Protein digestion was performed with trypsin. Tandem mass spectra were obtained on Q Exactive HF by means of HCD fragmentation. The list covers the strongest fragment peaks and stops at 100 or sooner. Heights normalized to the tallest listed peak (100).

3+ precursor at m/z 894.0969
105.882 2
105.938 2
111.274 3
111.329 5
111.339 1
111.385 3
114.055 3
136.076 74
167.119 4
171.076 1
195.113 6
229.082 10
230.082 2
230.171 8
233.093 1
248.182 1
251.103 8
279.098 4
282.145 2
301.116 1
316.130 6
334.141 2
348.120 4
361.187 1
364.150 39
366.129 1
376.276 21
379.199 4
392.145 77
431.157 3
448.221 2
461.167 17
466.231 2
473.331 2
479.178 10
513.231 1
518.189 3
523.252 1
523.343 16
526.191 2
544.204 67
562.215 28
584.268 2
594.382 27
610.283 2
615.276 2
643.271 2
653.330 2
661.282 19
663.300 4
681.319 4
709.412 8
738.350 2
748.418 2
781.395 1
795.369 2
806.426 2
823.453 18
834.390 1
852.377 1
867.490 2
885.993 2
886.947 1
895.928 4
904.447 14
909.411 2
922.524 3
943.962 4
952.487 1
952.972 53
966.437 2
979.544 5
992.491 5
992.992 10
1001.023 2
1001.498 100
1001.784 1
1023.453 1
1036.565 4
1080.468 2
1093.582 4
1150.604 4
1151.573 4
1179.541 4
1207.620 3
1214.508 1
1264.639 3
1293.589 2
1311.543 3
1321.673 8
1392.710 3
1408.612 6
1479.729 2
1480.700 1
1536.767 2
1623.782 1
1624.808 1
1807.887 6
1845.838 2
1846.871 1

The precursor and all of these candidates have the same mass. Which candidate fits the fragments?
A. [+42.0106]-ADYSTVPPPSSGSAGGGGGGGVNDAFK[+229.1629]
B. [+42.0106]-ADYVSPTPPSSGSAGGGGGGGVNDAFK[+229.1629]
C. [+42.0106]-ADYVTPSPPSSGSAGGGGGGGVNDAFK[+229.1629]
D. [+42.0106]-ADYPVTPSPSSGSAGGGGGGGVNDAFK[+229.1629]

A. Number of matched b and y ions: 25 for A, 23 for B, 23 for C and 22 for D.

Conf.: 99%
Peak assignments: 376.276 (y1); 523.343 (y2); 594.382 (y3); 709.412 (y4); 823.453 (y5); 922.524 (y6); 979.544 (y7); 1036.565 (y8); 1093.582 (y9); 1150.604 (y10); 1207.620 (y11); 1264.639 (y12); 1321.673 (y13); 1392.710 (y14); 1479.729 (y15); 1536.767 (y16); 1623.782 (y17); 1807.887 (y19); 904.447 (y19²⁺); 952.972 (y20²⁺); 1001.498 (y21²⁺); 114.055 (b1); 229.082 (b2); 392.145 (b3); 479.178 (b4); 806.426 (y5-NH3); 895.928 (y19-NH3²⁺); 943.962 (y20-H2O²⁺); 992.491 (y21-H2O²⁺); 992.992 (y21-NH3²⁺); 461.167 (b4-H2O); 562.215 (b5-H2O); 661.282 (b6-H2O); 364.150 (a3); 167.119 (internal-PP-CO); 195.113 (internal-PP); 233.093 (internal-YS-H2O); 251.103 (internal-YS); 279.098 (internal-DY); 282.145 (internal-PPS); 301.116 (internal-NDA); 334.141 (internal-DAF); 348.120 (internal-DYS-H2O); 366.129 (internal-DYS); 379.199 (internal-PPPS); 466.231 (internal-PPPSS); 513.231 (internal-PPSSGS); 523.252 (internal-PPPSSG); 136.076 (Y immonium); 230.171 (whole tag)